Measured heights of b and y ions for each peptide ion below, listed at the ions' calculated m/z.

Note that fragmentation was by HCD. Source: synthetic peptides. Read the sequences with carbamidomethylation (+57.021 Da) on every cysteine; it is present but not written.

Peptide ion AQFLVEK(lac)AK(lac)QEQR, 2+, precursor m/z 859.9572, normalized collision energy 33
[175.119 13] y1;
[200.103 68] b2;
[303.178 17] y2;
[347.171 59] b3;
[432.220 14] y3;
[460.255 13] b4;
[516.278 1] y7++;
[559.324 4] b5;
[560.279 20] y4;
[580.799 1] y8++;
[644.351 1] b10++;
[688.366 2] b6;
[760.395 31] y5;
[760.409 31] y11++;
[831.432 52] y6;
[888.483 2] b7;
[959.520 2] b8;
[1031.548 45] y7;
[1159.636 1] b9;
[1160.591 100] y8;
[1259.659 75] y9;
[1372.743 33] y10;
[1519.812 25] y11

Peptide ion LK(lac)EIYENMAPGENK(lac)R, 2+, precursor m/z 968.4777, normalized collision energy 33
[175.119 19] y1;
[314.207 16] b2;
[375.235 4] y2;
[443.250 24] b3;
[489.278 6] y3;
[724.342 100] b12++;
[772.395 36] y6;
[843.432 24] y7;
[1088.515 12] y9;
[1217.558 12] y10;
[1380.621 21] y11;
[1493.705 8] y12

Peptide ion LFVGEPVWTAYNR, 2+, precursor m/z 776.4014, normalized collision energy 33
[175.119 12] y1;
[261.160 38] b2;
[289.162 2] y2;
[360.228 2] b3;
[417.250 3] b4;
[452.225 4] y3;
[503.759 5] y8++;
[523.262 6] y4;
[624.310 12] y5;
[643.345 1] b6;
[810.389 22] y6;
[909.458 6] y7;
[1006.510 100] y8;
[1135.553 8] y9;
[1192.575 49] y10;
[1291.643 25] y11

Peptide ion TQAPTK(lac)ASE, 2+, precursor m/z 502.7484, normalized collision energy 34
[148.060 79] y1;
[230.114 72] b2;
[235.092 100] y2;
[301.151 35] b3;
[306.130 8] y3;
[350.187 7] b6++;
[388.195 3] y7++;
[398.203 4] b4;
[499.251 5] b5;
[506.246 2] y4;
[607.293 3] y5;
[699.367 16] b6;
[704.346 7] y6;
[770.404 8] b7;
[775.383 3] y7

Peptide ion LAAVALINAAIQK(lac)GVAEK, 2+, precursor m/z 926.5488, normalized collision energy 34
[147.113 15] y1;
[185.128 65] b2;
[256.166 100] b3;
[276.155 13] y2;
[347.193 35] y3;
[355.234 43] b4;
[426.271 72] b5;
[446.261 9] y4;
[503.282 52] y5;
[539.355 43] b6;
[652.439 6] b7;
[703.398 50] y6;
[766.482 3] b8;
[831.457 33] y7;
[837.519 8] b9;
[908.556 4] b10;
[944.541 36] y8;
[1015.578 44] y9;
[1086.615 35] y10;
[1200.658 92] y11;
[1313.742 53] y12;
[1426.826 29] y13;
[1497.864 28] y14;
[1596.932 2] y15

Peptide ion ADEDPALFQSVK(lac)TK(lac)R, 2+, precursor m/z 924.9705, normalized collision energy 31
[175.119 22] y1;
[187.071 26] b2;
[316.114 7] b3;
[375.235 8] y2;
[431.141 22] b4;
[476.283 19] y3;
[495.783 1] y7++;
[528.194 9] b5;
[599.231 25] b6;
[625.859 1] y9++;
[676.399 26] y4;
[709.904 31] y11++;
[712.315 34] b7;
[767.417 1] y12++;
[775.467 18] y5;
[831.938 2] y13++;
[859.383 12] b8;
[862.499 46] y6;
[987.442 4] b9;
[990.558 69] y7;
[1074.474 1] b10;
[1137.626 100] y8;
[1250.710 29] y9;
[1321.747 19] y10;
[1418.800 28] y11;
[1474.706 1] b13;
[1533.827 4] y12

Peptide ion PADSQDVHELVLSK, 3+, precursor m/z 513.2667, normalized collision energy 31
[147.113 67] y1;
[169.097 47] b2;
[234.145 100] y2;
[284.124 26] b3;
[347.229 38] y3;
[371.156 11] b4;
[413.245 48] y7++;
[425.688 19] b8++;
[446.297 19] y4;
[462.779 43] y8++;
[490.209 65] b9++;
[499.215 7] b5;
[520.293 5] y9++;
[546.751 56] b10++;
[559.381 21] y5;
[584.322 5] y10++;
[596.286 20] b11++;
[614.242 61] b6;
[627.838 35] y11++;
[652.828 2] b12++;
[685.352 57] y12++;
[688.424 50] y6;
[713.310 6] b7;
[720.870 62] y13++;
[825.483 39] y7;
[850.369 4] b8;
[924.551 15] y8;
[979.412 4] b9;
[1039.578 14] y9;
[1092.496 6] b10;
[1167.637 4] y10;
[1191.564 3] b11;
[1254.669 1] y11;
[1304.648 1] b12

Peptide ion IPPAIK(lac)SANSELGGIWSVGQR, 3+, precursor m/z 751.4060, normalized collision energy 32
[175.119 11] y1;
[211.144 21] b2;
[303.178 5] y2;
[308.197 1] b3;
[346.721 2] b6++;
[360.199 26] y3;
[366.693 8] y6++;
[379.234 14] b4;
[390.237 1] b7++;
[423.235 4] y7++;
[425.755 1] b8++;
[459.267 13] y4;
[482.777 7] b9++;
[492.318 11] b5;
[526.293 9] b10++;
[536.799 2] y10++;
[546.299 57] y5;
[590.814 1] b11++;
[647.356 3] b12++;
[675.867 6] b13++;
[692.434 30] b6;
[704.378 2] b14++;
[732.379 100] y6;
[737.376 1] y14++;
[779.466 6] b7;
[845.463 17] y7;
[850.503 11] b8;
[897.475 1] b17++;
[902.484 25] y8;
[959.506 98] y9;
[964.546 12] b9;
[1039.549 2] b20++;
[1051.578 5] b10;
[1072.590 25] y10;
[1180.621 33] b11;
[1201.632 3] y11;
[1293.705 4] b12;
[1350.726 1] b13;
[1402.707 1] y13;
[1407.748 12] b14;
[1520.832 1] b15;
[1560.776 1] y15

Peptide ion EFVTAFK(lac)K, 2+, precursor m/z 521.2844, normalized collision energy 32
[147.113 10] y1;
[277.118 44] b2;
[283.171 1] y4++;
[333.695 6] y5++;
[347.229 36] y2;
[376.187 3] b3;
[383.229 2] y6++;
[477.234 1] b4;
[494.297 54] y3;
[548.271 1] b5;
[565.334 52] y4;
[666.382 100] y5;
[695.340 1] b6;
[765.451 40] y6;
[912.519 2] y7

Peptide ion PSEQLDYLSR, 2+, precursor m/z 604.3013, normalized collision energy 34
[175.119 13] y1;
[185.092 25] b2;
[262.151 10] y2;
[314.135 12] b3;
[375.235 8] y3;
[442.193 14] b4;
[447.738 1] y7++;
[538.298 51] y4;
[555.277 3] b5;
[653.325 42] y5;
[670.304 3] b6;
[766.409 42] y6;
[833.368 1] b7;
[894.468 38] y7;
[1023.511 49] y8;
[1033.484 1] b9;
[1110.543 100] y9

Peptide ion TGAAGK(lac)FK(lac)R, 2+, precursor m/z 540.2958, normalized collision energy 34
[159.076 54] b2;
[175.119 18] y1;
[230.114 45] b3;
[301.151 4] b4;
[358.172 2] b5;
[361.713 4] y4++;
[375.235 12] y2;
[390.224 7] y5++;
[425.743 9] y6++;
[461.261 2] y7++;
[489.772 1] y8++;
[522.303 40] y3;
[558.288 1] b6;
[722.420 17] y4;
[779.441 100] y5;
[850.478 69] y6;
[921.515 25] y7;
[978.537 17] y8

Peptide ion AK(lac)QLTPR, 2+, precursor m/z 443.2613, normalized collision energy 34
[175.119 12] y1;
[272.160 21] b2;
[272.172 19] y2;
[373.219 17] y3;
[400.219 7] b3;
[407.743 5] y6++;
[486.303 36] y4;
[513.303 1] b4;
[614.351 100] b5;
[614.362 100] y5;
[814.478 3] y6